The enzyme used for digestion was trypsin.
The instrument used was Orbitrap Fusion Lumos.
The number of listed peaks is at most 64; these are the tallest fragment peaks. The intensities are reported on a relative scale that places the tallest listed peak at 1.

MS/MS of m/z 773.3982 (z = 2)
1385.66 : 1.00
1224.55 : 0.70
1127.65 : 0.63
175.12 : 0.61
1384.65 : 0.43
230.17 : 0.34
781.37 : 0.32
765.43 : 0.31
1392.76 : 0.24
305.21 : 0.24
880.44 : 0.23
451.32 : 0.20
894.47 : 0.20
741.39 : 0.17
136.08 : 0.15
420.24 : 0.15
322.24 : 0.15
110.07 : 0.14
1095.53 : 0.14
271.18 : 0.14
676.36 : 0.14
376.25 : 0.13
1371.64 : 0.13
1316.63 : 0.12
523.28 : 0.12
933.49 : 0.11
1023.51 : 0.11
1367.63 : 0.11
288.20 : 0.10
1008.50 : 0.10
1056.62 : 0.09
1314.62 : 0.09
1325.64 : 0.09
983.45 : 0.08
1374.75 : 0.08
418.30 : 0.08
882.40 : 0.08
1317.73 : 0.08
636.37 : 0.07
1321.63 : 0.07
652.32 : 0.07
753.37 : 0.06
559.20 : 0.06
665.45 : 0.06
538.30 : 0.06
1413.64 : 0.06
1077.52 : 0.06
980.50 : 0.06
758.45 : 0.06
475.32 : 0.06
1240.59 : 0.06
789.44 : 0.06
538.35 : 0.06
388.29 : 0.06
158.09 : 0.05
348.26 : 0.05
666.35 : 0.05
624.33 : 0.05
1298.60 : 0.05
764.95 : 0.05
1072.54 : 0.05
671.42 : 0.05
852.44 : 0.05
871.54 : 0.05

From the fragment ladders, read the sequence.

The precursor sits at m/z 773.3982 with charge 2+, so the neutral mass is 1544.782 Da.

The y-ion series, read from the C-terminus, with a start of 19.018 (water plus a proton):
y1 175.12: +156.10 = R
y2 288.20: +113.08 = L/I
y4 538.30: +250.10 = a gap consistent with S + Y
y5 666.35: +128.05 = Q
y6 765.43: +99.08 = V
y7 894.47: +129.04 = E
y8 1023.51: +129.04 = E
MH+ exceeds the last y ion by 522.28, corresponding to a gap consistent with A + M(+15.99), or M + S, after taking off the terminal +304.21

b ladder, starting at 1.007 for a proton, read from the N-terminus:
b 523.28: +522.27 = a gap consistent with A + M(+15.99), or M + S, after taking off the terminal +304.21
b 652.32: +129.04 = E
b 781.37: +129.05 = E
b 880.44: +99.07 = V
b 1008.50: +128.06 = Q
b 1095.53: +87.03 = S
The last b ion falls 432.25 short of MH+ minus water, which corresponds to a gap (residues unknown)

Across the two ladders, b 1095.53 to the complement of y 288.20: 163.07 = Y

The steps fix <522.27>EEVQSYLR, where a mass stands for residues that they leave open. Each L may be isoleucine.

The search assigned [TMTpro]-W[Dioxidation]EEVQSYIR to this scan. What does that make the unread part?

[TMTpro]-W[Dioxidation] weighs 522.276, for the gap of 522.27.
The whole peptide comes to 1544.780 Da, against 1544.782 measured.

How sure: 90%
Annotated peaks: y1 (175.12) | b3 (781.37) | y6 (765.43) | cleaved tag (305.21) | b4 (880.44) | y7 (894.47) | imm Y (136.08) | b6 (1095.53) | y2-NH3 (271.18) | b1 (523.28) | y8 (1023.51) | y2 (288.20) | b5 (1008.50) | b2 (652.32) | a3 (753.37) | y4 (538.30) | b6-H2O (1077.52) | a5 (980.50) | b7-H2O (1240.59) | y1-NH3 (158.09) | y5 (666.35) | a2 (624.33) | a4 (852.44)